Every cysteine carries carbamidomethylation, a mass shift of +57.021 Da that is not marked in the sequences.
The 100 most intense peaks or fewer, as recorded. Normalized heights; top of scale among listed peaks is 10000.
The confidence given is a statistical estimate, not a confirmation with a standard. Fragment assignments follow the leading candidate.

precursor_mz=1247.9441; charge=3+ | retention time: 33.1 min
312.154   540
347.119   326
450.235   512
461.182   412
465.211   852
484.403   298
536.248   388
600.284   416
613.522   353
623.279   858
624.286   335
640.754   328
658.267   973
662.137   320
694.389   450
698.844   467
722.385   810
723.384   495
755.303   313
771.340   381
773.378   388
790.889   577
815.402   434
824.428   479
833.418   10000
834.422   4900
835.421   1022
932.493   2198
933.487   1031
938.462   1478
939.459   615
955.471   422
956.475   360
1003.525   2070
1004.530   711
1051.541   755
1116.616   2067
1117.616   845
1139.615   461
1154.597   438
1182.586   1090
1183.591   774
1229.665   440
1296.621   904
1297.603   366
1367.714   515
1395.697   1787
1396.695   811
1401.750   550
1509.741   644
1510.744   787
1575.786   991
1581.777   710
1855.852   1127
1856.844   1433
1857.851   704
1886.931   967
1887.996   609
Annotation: 465.21 y4, 536.25 y5, 623.28 y6, 833.42 y8, 932.49 y9, 1003.53 y10, 1116.62 y11, 1401.75 y14, 1575.79 y16, 1886.93 y19, 1510.74 y30 2+, 722.39 b6, 938.46 b8, 1051.54 b9, 1182.59 b10, 1296.62 b11, 1395.70 b12, 1509.74 b13, 790.89 b14 2+, 1855.85 b17, 815.40 y8-H2O, 694.39 a6, 312.15 PDV internal, 347.12 SSGD internal, 600.28 PLSACA internal, 624.29 y6 13C, 723.38 b6 13C, 834.42 y8 13C, 835.42 y8 13C2, 939.46 b8 13C, 1004.53 y10 13C, 1117.62 y11 13C, 1183.59 b10 13C, 1396.70 b12 13C, 1856.84 b17 13C, 1857.85 b17 13C2
Proposed peptide: RYSTTITDLMNVNAM[Oxidation]GAPDVSSGDILAVPLSACASK (prob. 99%)
Mods: oxidation on M15; Monoisotopic mass: 3740.8059 Da; Explained intensity: 81%; Backbone bonds with an ion: 18 of 35; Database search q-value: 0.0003; From protein: LysM domain-containing GPI-anchored protein 1 (LYM1, Q93ZH0); Neutral mass: 3740.810 Da

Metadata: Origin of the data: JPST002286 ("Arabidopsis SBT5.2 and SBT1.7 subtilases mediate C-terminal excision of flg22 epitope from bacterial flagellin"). Experimental condition: organism: Arabidopsis thaliana; strain: Columbia; material: native 2D gel piece of submerged culture medium; genotype: wild type; medium: B5 liquid medium with 1% sucrose; extract: in-gel Lys-C/trypsin digest. Digestion enzyme: trypsin. Recorded with HCD fragmentation (instrument: Q Exactive).